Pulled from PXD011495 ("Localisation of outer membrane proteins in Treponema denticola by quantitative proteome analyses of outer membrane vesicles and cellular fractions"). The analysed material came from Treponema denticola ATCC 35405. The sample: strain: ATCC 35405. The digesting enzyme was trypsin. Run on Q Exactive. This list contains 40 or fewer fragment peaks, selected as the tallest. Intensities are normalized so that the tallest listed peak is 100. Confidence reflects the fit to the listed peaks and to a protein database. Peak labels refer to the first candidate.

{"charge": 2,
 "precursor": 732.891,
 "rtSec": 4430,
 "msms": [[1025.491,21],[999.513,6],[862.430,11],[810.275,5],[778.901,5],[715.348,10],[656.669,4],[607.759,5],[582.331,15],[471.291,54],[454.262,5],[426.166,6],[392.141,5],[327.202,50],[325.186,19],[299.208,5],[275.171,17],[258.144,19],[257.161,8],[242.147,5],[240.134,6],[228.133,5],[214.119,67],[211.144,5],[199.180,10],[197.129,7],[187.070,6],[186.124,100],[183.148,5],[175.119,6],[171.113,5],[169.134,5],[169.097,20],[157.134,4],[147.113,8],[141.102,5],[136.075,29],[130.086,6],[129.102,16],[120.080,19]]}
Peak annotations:
F immonium	120.080
y1-H2O	129.102
y1-NH3	130.086
Y immonium	136.075
y1	147.113
internal PV-CO	169.134
a2	186.124
internal PV	197.129
b2	214.119
internal VQ	228.133
y2-H2O	257.161
y2-NH3	258.144
y2	275.171
a3	299.208
internal PVQ	325.186
b3	327.202
internal YFD	426.166
y4-NH3	454.262
y4	471.291
y7	862.430
y8	1025.491
ID: NVLIYFDEPVQK
Confidence: firm, 99%
Chemical formula: C69H105N15O20
Monoisotopic mass: 1463.7660 Da
Bond coverage: 7 of 11
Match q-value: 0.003